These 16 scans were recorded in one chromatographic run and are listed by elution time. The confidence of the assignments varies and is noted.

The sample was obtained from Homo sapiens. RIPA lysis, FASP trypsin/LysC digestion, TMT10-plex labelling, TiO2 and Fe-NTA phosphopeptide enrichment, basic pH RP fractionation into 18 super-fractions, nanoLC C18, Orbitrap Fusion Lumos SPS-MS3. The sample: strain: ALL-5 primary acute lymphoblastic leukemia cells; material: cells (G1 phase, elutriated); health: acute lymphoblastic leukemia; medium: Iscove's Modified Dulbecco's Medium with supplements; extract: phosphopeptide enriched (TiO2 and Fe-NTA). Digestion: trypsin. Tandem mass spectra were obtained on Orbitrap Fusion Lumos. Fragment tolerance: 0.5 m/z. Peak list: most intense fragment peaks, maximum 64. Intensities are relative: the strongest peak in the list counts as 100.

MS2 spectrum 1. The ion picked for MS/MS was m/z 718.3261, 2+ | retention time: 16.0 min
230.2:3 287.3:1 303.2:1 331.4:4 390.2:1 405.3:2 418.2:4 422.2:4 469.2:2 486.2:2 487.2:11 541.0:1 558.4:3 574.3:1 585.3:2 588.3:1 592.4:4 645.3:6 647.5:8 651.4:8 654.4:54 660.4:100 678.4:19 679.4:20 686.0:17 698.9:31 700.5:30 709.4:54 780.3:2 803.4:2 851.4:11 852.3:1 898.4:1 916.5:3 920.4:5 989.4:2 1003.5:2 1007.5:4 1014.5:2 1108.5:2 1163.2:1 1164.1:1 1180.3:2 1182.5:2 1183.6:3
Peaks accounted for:
709.4  p-H2O²⁺
679.4  y6
851.4  y8
487.2  b3-H3PO4
920.4  y9-H3PO4
1007.5  y10-H3PO4
331.4  b1
592.4  y5
422.2  y3
418.2  b2
558.4  b4-H3PO4
916.5  b8-H3PO4
780.3  y7
405.3  y3-NH3
585.3  b3
1014.5  b8
803.4  b7-H3PO4
1003.5  b9-H3PO4
852.3  y8 M+1
What it could be:
1) [TMT6plex]-TSS[Phospho]ATSGLSC[Carbamidomethyl]R (probable, 95%)
Chemical formula: C50[13C]4H96N16[15N]O24PS
Theoretical neutral mass: 1434.6377 Da
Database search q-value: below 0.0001
From protein: Cilia- and flagella-associated protein 97 (CFAP97, Q9P2B7)
Location: 495-505

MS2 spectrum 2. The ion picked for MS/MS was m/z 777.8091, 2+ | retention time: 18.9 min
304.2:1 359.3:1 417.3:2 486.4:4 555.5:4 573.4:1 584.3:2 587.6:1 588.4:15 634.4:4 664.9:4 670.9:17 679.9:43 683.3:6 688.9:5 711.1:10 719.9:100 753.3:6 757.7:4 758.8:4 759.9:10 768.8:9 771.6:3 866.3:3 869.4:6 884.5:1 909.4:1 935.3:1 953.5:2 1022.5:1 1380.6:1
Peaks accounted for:
588.4  b3-H3PO4
768.8  p-H2O²⁺
869.4  y7
486.4  y4-H3PO4
771.6  y7-H3PO4
866.3  b5-H2O
953.5  b6-H2O
584.3  y4
417.3  y3
573.4  y5-H3PO4
304.2  y2
What it could be:
1) [TMT6plex]-EC[Carbamidomethyl]S[Phospho]PTSS[Phospho]LER (possible, 55%)
2) [TMT6plex]-EC[Carbamidomethyl]S[Phospho]PTS[Phospho]SLER (possible, 40%)
From protein: PHD and RING finger domain-containing protein 1 (PHRF1, Q9P1Y6)
Location: 1122-1131

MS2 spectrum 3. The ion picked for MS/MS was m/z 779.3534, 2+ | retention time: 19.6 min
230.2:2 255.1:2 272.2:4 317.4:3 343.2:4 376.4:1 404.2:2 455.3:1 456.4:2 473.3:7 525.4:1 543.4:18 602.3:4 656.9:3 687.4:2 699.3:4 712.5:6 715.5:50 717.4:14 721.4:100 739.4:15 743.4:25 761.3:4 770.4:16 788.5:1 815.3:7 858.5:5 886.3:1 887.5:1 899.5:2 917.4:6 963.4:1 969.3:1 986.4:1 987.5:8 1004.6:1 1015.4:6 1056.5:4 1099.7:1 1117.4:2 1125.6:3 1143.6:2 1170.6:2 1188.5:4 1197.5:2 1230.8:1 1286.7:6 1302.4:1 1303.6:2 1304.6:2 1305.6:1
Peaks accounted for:
743.4  y7
543.4  y5
770.4  p-H2O²⁺
717.4  b5-H3PO4
987.5  y9
815.3  b5
473.3  b3-H3PO4
917.4  b7-H3PO4
1015.4  b7
1286.7  b10
858.5  y8
1056.5  y10-H3PO4
272.2  y2
1188.5  b10-H3PO4
343.2  y3
602.3  b4-H3PO4
317.4  b1
1197.5  b9-H2O
255.1  y2-NH3
1143.6  y11-H3PO4
788.5  b6-H3PO4
1004.6  b8-H3PO4
What it could be:
1) [TMT6plex]-SSS[Phospho]EDAESLAPR (probable, 95%)
Chemical formula: C57[13C]4H102N16[15N]O28P
Theoretical neutral mass: 1556.6922 Da
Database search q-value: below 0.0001
From protein: La-related protein 7 (LARP7, Q4G0J3)
Location: 298-309

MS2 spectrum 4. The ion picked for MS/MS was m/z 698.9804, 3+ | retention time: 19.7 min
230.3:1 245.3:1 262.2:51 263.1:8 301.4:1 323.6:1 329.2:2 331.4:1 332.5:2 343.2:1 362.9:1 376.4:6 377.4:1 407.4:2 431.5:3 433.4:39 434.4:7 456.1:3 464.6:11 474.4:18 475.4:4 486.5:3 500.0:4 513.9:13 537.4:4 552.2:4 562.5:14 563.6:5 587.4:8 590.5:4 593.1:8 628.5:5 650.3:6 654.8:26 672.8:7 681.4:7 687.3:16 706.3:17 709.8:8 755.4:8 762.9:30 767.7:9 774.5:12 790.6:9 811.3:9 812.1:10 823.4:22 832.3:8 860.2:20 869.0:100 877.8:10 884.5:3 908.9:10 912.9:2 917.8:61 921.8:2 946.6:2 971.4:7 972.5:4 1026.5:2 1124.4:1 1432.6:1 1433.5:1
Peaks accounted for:
917.8  b13²⁺
262.2  y2
762.9  b11-H3PO4²⁺
860.2  b12²⁺
474.4  y4
706.3  b10-H3PO4²⁺ or y6-H2O
562.5  b7²⁺
513.9  b7-H3PO4²⁺
464.6  b6-H3PO4²⁺
811.3  b11²⁺ or b12-H3PO4²⁺
587.4  y5
593.1  y10²⁺
971.4  y8
537.4  b3-H3PO4
475.4  y4 M+1
972.5  y8 M+1
486.5  y8²⁺
884.5  y7
1026.5  b7-H3PO4
407.4  b5-H3PO4²⁺
What it could be:
1) [TMT6plex]-THS[Phospho]FENVSC[Carbamidomethyl]HLPDSR (likely, 80%)
2) [TMT6plex]-T[Phospho]HSFENVSC[Carbamidomethyl]HLPDSR (unlikely, 20%)
From protein: DENN domain-containing protein 4C (DENND4C, Q5VZ89)
Location: 1097-1111

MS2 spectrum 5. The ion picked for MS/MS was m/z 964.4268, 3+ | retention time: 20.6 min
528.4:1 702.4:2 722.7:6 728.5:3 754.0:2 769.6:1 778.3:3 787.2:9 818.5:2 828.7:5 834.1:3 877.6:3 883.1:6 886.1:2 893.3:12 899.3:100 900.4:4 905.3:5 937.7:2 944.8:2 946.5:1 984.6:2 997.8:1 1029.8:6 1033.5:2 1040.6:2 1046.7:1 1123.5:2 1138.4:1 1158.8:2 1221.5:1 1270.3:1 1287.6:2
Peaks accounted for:
787.2  y14²⁺
883.1  b15-H3PO4²⁺
1029.8  y10
722.7  y13²⁺
728.5  b6
877.6  y15²⁺
702.4  y7
1040.6  b10-H3PO4
886.1  y16-H3PO4²⁺
754.0  b13-H3PO4²⁺
What it could be:
1) [TMT6plex]-GAVAAEGAS[Phospho]DT[Phospho]EREEPTESQGLAAR (probable, 90%)
Chemical formula: C108[13C]4H186N33[15N]O51P2
Theoretical neutral mass: 2890.2586 Da
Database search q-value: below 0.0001
From protein: PHD and RING finger domain-containing protein 1 (PHRF1, Q9P1Y6)
Location: 907-931

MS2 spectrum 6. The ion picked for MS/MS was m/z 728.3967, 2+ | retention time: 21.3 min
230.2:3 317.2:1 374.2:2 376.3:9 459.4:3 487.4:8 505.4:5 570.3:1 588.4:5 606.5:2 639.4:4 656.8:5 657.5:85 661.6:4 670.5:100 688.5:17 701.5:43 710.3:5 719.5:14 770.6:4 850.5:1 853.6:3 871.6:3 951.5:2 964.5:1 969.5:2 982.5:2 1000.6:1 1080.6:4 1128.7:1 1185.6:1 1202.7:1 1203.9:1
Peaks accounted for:
657.5  b5-H3PO4
701.5  y4
719.5  p-H2O²⁺
376.3  y1
487.4  b3
505.4  y2
588.4  b4
770.6  y5-H3PO4
1080.6  b8
853.6  b7-H3PO4
871.6  y6-H3PO4
459.4  a3
982.5  b8-H3PO4
374.2  b2
850.5  y5-H2O
317.2  b1
What it could be:
1) [TMT6plex]-SGITS[Phospho]PVEK[TMT6plex] (confident, 99%)
Chemical formula: C55[13C]8H109N12[15N]2O22P
Theoretical neutral mass: 1454.7788 Da
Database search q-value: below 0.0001
From protein: Histone-lysine N-methyltransferase 2D (KMT2D, O14686)
Location: 2636-2644

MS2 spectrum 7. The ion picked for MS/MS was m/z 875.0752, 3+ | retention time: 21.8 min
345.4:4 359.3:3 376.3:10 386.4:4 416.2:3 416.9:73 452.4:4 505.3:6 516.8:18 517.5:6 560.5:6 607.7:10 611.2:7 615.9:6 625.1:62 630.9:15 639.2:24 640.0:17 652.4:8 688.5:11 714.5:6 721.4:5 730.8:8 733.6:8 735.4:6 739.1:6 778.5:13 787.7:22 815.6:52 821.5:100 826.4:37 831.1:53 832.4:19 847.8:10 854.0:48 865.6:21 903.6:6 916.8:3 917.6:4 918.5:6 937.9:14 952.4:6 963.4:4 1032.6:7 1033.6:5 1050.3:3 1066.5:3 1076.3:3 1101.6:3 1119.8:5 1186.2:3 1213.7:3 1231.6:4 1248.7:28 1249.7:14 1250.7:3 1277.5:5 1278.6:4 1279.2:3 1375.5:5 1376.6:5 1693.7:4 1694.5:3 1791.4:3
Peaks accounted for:
416.9  b5²⁺
625.1  b9²⁺
831.1  b13²⁺
815.6  b5-NH3
1248.7  b9
639.2  y10-H3PO4²⁺
865.6  b14-H2O²⁺ or y6-H3PO4
832.4  b5
516.8  b7²⁺
630.9  y9-H2O²⁺
1249.7  b9 M+1
937.9  b16-H3PO4²⁺
778.5  y5-H3PO4 or b12-H2O²⁺
688.5  y10²⁺
376.3  y1
847.8  y14-H3PO4²⁺
730.8  b11²⁺
652.4  y3
1032.6  b7
560.5  b8²⁺
615.9  b9-H2O²⁺
952.4  y7-H3PO4
903.6  b6
505.3  y2
1375.5  y10
1277.5  y10-H3PO4
1376.6  y10 M+1
721.4  y4-H3PO4
1033.6  b7 M+1
1693.7  y14-H3PO4
386.4  b1
963.4  y6
452.4  b6²⁺
1231.6  b9-NH3
1066.5  y8-H3PO4
1101.6  b8-H2O
1050.3  y7
What it could be:
1) [TMT6plex]-RIAFDAESEPNNSSGS[Phospho]M[Oxidation]EK[TMT6plex] (likely, 80%)
2) [TMT6plex]-RIAFDAESEPNNSS[Phospho]GSM[Oxidation]EK[TMT6plex] (unlikely, 15%)
From protein: Engulfment and cell motility protein 1 (ELMO1, Q92556)
Location: 329-347

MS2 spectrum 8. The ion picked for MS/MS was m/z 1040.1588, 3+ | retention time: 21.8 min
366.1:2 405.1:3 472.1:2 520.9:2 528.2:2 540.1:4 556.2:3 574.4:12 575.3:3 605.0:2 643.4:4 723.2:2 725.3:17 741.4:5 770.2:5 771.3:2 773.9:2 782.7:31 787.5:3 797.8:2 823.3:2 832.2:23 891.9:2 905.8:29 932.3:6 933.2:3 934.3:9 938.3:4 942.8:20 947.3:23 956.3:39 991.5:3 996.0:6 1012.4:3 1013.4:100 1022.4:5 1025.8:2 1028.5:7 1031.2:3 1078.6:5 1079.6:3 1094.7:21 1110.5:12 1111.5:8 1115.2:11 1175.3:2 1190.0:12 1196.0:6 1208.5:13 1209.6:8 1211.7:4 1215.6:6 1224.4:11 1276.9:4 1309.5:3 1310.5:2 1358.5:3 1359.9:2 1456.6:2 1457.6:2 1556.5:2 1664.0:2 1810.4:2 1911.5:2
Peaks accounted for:
1013.4  y10-H3PO4
956.3  b14²⁺
782.7  b11²⁺
905.8  b13²⁺
947.3  b14-H2O²⁺
832.2  b12²⁺
725.3  b10²⁺
1208.5  y11
1110.5  y11-H3PO4
574.4  y5
1190.0  b19²⁺
1224.4  b20-H3PO4²⁺
1209.6  y11 M+1
741.4  y6
1022.4  y9-H2O
1078.6  b6
1211.7  y12-H3PO4
643.4  y6-H3PO4
540.1  b6²⁺
991.5  b5
1309.5  y12
1031.2  b16-H2O²⁺
575.3  y5 M+1
1456.6  y13
1457.6  y13 M+1
1359.9  b23-H3PO4²⁺
1310.5  y12 M+1
What it could be:
1) [TMT6plex]-SK[TMT6plex]ETSSPGTDDVFTPAPSDS[Phospho]PSSQR (probable, 95%)
Chemical formula: C122[13C]8H207N32[15N]2O52P
Theoretical neutral mass: 3117.4545 Da
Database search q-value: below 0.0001
From protein: Sodium/hydrogen exchanger 1 (SLC9A1, P19634)
Location: 766-790

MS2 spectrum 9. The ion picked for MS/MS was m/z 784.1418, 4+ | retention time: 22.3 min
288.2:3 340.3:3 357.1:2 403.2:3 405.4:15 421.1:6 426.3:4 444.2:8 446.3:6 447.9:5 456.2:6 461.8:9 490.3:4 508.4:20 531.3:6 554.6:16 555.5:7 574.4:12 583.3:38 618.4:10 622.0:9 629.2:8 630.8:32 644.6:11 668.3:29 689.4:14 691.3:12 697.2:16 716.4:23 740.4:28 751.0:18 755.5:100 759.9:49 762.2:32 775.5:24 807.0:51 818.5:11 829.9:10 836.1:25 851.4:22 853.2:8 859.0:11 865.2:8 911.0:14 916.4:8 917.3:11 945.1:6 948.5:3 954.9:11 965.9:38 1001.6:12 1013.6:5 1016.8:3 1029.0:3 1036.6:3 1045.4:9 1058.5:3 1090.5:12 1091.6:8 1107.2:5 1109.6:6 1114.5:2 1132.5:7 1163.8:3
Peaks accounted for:
759.9  p-H3PO4⁴⁺
583.3  b3
762.2  b10²⁺
630.8  b14³⁺
668.3  b15³⁺
740.4  b17³⁺
836.1  b20³⁺
716.4  y6
851.4  y22³⁺
697.2  b16³⁺
554.6  b8²⁺
405.4  b5²⁺
689.4  y7-H3PO4
1001.6  b15²⁺
1090.5  b8-H2O
618.4  y6-H3PO4
461.8  b6²⁺
1045.4  y9
916.4  y8
629.2  y5
444.2  y4-H3PO4
1091.6  b8-H2O M+1
1132.5  y10
531.3  y5-H3PO4
446.3  b2
945.1  b14²⁺
1109.6  b17²⁺
1013.6  y17²⁺
490.3  b7²⁺
1029.0  y18-H3PO4²⁺
288.2  y2
357.1  y3-H3PO4
What it could be:
1) [TMT6plex]-TDHPEIGEGK[TMT6plex]PTPALSEEASSSS[Phospho]IR (likely, 65%)
2) [TMT6plex]-TDHPEIGEGK[TMT6plex]PTPALSEEASSS[Phospho]SIR (unlikely, 30%)
3) [TMT6plex]-TDHPEIGEGK[TMT6plex]PTPALSEEASS[Phospho]SSIR (unlikely, 5%)
From protein: MICOS complex subunit MIC60 (IMMT, Q16891)
Location: 171-195

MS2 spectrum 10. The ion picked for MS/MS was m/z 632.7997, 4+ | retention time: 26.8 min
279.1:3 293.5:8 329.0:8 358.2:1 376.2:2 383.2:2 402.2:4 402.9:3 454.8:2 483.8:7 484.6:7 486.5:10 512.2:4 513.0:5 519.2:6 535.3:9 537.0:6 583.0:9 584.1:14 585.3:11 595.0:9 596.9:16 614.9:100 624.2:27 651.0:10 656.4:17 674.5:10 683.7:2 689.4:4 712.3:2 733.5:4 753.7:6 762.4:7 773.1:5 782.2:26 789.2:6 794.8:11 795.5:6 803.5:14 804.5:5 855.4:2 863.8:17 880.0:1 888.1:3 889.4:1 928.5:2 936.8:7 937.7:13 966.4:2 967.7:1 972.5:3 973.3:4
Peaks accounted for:
782.2  y14²⁺
863.8  y15²⁺
656.4  b4
803.5  b5
585.3  b3
486.5  b2
674.5  b10-H2O²⁺
293.5  b3²⁺
329.0  b4²⁺
762.4  y6-NH3
753.7  y13²⁺
804.5  b5 M+1
689.4  y12²⁺
972.5  y17²⁺
888.1  y16-H3PO4²⁺
What it could be:
1) [TMT6plex]-QQVAFYGQTLGQAQAHS[Phospho]QEQ (probable, 85%)
Chemical formula: C103[13C]4H164N30[15N]O38P
Theoretical neutral mass: 2527.1696 Da
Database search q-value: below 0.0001
From protein: Far upstream element-binding protein 3 (FUBP3, Q96I24)
Location: 553-572

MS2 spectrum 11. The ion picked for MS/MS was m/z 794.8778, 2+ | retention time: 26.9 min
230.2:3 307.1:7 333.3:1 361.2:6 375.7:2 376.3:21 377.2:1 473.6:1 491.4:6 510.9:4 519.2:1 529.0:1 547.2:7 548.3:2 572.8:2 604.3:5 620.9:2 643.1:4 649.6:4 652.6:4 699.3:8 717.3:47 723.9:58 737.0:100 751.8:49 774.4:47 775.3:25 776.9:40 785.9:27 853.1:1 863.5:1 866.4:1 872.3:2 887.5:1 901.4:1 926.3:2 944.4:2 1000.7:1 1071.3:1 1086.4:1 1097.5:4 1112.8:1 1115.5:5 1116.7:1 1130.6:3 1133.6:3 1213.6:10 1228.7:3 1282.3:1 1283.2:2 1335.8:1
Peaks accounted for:
717.3  y4
774.4  b5-H3PO4
785.9  p-H2O²⁺
775.3  b5-H3PO4 M+1
376.3  y1
1213.6  b8
699.3  y4-H2O
547.2  b2
361.2  b1
491.4  y2
1115.5  b8-H3PO4
604.3  b3
1130.6  y8-H3PO4
1228.7  y8
548.3  b2 M+1
944.4  y7-H3PO4
887.5  y6-H3PO4
377.2  y1 M+1
What it could be:
1) [TMT6plex]-MWGTS[Phospho]PEDK[TMT6plex] (confident, 98%)
Chemical formula: C61[13C]8H108N13[15N]2O23PS
Theoretical neutral mass: 1587.7410 Da
From protein: mRNA (2'-O-methyladenosine-N(6)-)-methyltransferase (PCIF1, Q9H4Z3)
Location: 155-163

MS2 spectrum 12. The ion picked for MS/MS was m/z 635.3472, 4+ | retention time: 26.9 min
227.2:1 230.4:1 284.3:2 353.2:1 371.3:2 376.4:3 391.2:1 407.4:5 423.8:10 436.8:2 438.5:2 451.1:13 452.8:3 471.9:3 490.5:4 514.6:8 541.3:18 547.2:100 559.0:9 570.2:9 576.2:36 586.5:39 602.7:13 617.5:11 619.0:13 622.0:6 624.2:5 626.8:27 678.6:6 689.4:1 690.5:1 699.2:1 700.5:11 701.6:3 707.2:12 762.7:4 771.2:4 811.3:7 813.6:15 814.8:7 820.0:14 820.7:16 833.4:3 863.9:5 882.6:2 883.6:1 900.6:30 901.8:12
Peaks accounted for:
547.2  y11³⁺
576.2  y12³⁺
900.6  b6
626.8  b10-H3PO4²⁺
813.6  b5
820.0  y11²⁺
707.2  y9²⁺
700.5  b4
678.6  y8²⁺
771.2  y11-H3PO4²⁺
762.7  y10-H2O²⁺
471.9  y9³⁺
376.4  y1
701.6  b4 M+1
452.8  y8³⁺
882.6  b6-H2O
883.6  b6-H2O M+1
What it could be:
1) [TMT6plex]-IEEVLSPEGS[Phospho]PSK[TMT6plex]SPSK[TMT6plex] (possible, 45%)
2) [TMT6plex]-IEEVLSPEGSPSK[TMT6plex]S[Phospho]PSK[TMT6plex] (possible, 40%)
3) [TMT6plex]-IEEVLSPEGSPSK[TMT6plex]SPS[Phospho]K[TMT6plex] (unlikely, 10%)
From protein: Gamma-adducin (ADD3, Q9UEY8)
Location: 668-684

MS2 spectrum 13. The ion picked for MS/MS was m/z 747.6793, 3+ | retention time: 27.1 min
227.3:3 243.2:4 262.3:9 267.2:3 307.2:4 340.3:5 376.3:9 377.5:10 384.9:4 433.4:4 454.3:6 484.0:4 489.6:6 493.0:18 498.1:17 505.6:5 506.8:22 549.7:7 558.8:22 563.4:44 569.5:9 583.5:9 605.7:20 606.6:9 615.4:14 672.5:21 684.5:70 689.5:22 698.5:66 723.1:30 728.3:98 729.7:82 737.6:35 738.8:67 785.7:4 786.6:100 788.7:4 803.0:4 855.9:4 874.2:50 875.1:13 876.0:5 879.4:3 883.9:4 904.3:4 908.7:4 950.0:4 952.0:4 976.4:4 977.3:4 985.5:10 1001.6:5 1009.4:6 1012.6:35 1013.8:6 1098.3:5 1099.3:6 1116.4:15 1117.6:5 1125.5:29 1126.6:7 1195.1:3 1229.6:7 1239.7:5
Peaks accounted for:
786.6  b5
728.3  y12²⁺ or b11²⁺
684.5  b10²⁺
874.2  y7
563.4  b8²⁺
1012.6  b7
1125.5  b8
506.8  b7²⁺
689.5  y6-H3PO4
558.8  y9²⁺
672.5  b4 or y5
493.0  y8-H2O²⁺
1116.4  y9
615.4  y10²⁺
875.1  y7 M+1
377.5  y3
262.3  y2
1229.6  y10
1126.6  b8 M+1
1013.8  b7 M+1
1239.7  b9
1117.6  y9 M+1
950.0  y16²⁺
What it could be:
1) [TMT6plex]-LLDTNPEINQSDS[Phospho]QDSR (likely, 70%)
2) [TMT6plex]-LLDTNPEINQS[Phospho]DSQDSR (unlikely, 20%)
3) [TMT6plex]-LLDTNPEINQSDSQDS[Phospho]R (unlikely, 5%)
From protein: E3 ubiquitin-protein ligase TRIP12 (TRIP12, Q14669)
Location: 1565-1581

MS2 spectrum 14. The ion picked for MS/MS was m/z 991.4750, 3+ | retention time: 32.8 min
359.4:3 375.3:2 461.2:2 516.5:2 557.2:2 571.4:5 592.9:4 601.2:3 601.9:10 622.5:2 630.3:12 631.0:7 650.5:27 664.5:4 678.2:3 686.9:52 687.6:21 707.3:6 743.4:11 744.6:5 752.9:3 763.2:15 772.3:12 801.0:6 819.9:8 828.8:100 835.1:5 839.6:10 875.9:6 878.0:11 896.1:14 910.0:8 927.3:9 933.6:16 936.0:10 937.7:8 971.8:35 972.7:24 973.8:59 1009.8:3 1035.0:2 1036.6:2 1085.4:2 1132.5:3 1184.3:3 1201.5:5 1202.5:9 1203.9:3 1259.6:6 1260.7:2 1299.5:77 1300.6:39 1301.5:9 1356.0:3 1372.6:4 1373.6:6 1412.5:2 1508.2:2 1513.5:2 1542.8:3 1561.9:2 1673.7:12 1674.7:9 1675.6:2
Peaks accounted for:
828.8  b14-H2O²⁺
1299.5  y11
686.9  b11²⁺
1300.6  y11 M+1
650.5  y11²⁺
1673.7  b14
772.3  b13-H2O²⁺ or b13-NH3²⁺
630.3  b10²⁺
743.4  b5
601.9  y10²⁺ or b9²⁺
1674.7  b14 M+1
1202.5  y10 or b9
707.3  y12²⁺
801.0  y14²⁺
1259.6  b10
744.6  b5 M+1
571.4  y5
1372.6  b11
1542.8  b13-H2O
1356.0  b23²⁺
601.2  y11-H3PO4²⁺
375.3  y3
1412.5  y12
1260.7  b10 M+1
557.2  b3
What it could be:
1) [TMT6plex]-EPTSVSENEGISTIPS[Phospho]PVTS[Phospho]PVLSR (probable, 90%)
2) [TMT6plex]-EPTSVSENEGISTIPS[Phospho]PVT[Phospho]SPVLSR (unlikely, 5%)
Chemical formula: C118[13C]4H205N30[15N]O50P2
Theoretical neutral mass: 2971.4031 Da
From protein: Phospholipase DDHD1 (DDHD1, Q8NEL9)
Location: 708-732

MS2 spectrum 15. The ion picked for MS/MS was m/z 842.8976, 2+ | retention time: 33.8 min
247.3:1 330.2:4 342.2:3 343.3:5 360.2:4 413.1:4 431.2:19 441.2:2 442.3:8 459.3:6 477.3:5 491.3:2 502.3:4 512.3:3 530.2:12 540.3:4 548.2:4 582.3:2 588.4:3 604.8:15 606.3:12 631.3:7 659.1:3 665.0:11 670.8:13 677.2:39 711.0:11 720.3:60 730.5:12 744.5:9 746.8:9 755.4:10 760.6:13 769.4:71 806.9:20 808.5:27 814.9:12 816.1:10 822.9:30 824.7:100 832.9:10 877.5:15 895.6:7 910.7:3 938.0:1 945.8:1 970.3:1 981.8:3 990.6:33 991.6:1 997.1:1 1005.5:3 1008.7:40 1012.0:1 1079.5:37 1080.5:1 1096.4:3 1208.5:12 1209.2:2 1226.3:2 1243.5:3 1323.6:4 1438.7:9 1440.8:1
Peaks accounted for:
1008.7  b7
677.2  y6
1079.5  b8
990.6  b7-H2O
808.5  b5
877.5  y8 or b6-H2O
606.3  y5
1208.5  b9
1438.7  b11
442.3  b2
895.6  b6
459.3  y4-H2O
343.3  b1
477.3  y4
1323.6  b10
588.4  y5-H2O
981.8  b8-H3PO4
1005.5  y9
1243.5  y11
910.7  b7-H3PO4
582.3  b4-H3PO4
247.3  y2
1080.5  b8 M+1
What it could be:
1) [TMT6plex]-IVS[Phospho]AQSLAEDDVE (confident, 99%)
Chemical formula: C65[13C]4H115N15[15N]O30P
Theoretical neutral mass: 1683.7807 Da
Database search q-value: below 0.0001
From protein: Mitochondrial import receptor subunit TOM20 homolog (TOMM20, Q15388)
Location: 133-145

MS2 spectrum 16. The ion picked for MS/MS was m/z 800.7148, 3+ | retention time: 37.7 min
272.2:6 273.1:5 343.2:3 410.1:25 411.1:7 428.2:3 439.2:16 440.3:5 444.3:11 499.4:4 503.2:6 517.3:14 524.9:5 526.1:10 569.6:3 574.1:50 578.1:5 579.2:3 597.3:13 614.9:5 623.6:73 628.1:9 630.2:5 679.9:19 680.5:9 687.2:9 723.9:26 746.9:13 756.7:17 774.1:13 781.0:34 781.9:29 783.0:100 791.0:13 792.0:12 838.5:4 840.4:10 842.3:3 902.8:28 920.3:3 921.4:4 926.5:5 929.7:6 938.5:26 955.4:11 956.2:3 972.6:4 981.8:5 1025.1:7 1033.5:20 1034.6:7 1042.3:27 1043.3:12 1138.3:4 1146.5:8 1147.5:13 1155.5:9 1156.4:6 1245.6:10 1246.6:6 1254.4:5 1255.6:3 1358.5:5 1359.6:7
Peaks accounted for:
623.6  b9²⁺
574.1  b8²⁺ or b9-H3PO4²⁺
781.0  b12²⁺
902.8  b14²⁺
1042.3  y9
1033.5  b7
679.9  b10²⁺
439.2  y3
517.3  b7²⁺
597.3  y5
1043.3  y9 M+1
955.4  y8
444.3  b2
840.4  y7
1245.6  b9
526.1  y4
628.1  y11²⁺
1155.5  y10
1146.5  b8
1034.6  b7 M+1
272.2  y2
1246.6  b9 M+1
1156.4  y10 M+1
440.3  y3 M+1
921.4  y16-H2O²⁺
499.4  y5-H3PO4
972.6  b16-H2O²⁺
428.2  y4-H3PO4
343.2  b1
920.3  b6
What it could be:
1) [TMT6plex]-LTPS[Phospho]PDIIVLSDNEASS[Phospho]PR (probable, 85%)
2) [TMT6plex]-LTPS[Phospho]PDIIVLSDNEAS[Phospho]SPR (unlikely, 10%)
Chemical formula: C94[13C]4H165N24[15N]O40P2
Theoretical neutral mass: 2399.1225 Da
From protein: Transcriptional repressor p66-beta (GATAD2B, Q8WXI9)
Location: 119-137